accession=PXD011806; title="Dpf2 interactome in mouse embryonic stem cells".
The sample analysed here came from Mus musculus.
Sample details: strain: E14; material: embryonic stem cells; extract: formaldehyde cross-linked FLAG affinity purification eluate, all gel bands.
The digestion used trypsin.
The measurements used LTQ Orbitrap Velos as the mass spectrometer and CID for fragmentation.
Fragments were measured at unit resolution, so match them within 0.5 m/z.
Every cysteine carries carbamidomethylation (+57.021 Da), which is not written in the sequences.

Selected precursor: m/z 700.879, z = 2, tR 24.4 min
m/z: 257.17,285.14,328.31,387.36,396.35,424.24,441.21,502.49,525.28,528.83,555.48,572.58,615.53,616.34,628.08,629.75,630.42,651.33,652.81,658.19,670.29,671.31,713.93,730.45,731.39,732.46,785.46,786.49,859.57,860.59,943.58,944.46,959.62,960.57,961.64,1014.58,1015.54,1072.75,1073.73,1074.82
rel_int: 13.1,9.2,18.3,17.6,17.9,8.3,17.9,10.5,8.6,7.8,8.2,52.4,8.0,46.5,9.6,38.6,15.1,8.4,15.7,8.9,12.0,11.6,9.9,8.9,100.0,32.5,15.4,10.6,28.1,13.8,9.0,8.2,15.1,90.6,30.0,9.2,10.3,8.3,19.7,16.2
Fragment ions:
- b3, 257.17
- b4, 328.31
- y3, 387.36
- b5-17, 424.24
- b5, 441.21
- y4, 502.49
- b6-17, 525.28
- y5, 616.34
- y11(2+), 629.75
- b7, 670.29
- y6, 731.39
- y6 M+1, 732.46
- b8, 785.46
- y7, 859.57
- y7 M+1, 860.59
- y8-17, 943.58
- y8, 960.57
- y8 M+1, 961.64
- b10, 1014.58
- y9, 1073.73
- y9 M+1, 1074.82
Best candidate: AANAITKN(+0.98)NDLVR
Certainty: very strong
Protein match: Tropomodulin-3 (Tmod3, Q9JHJ0)
Residues: 331-343
Order taken from the database: L11-R13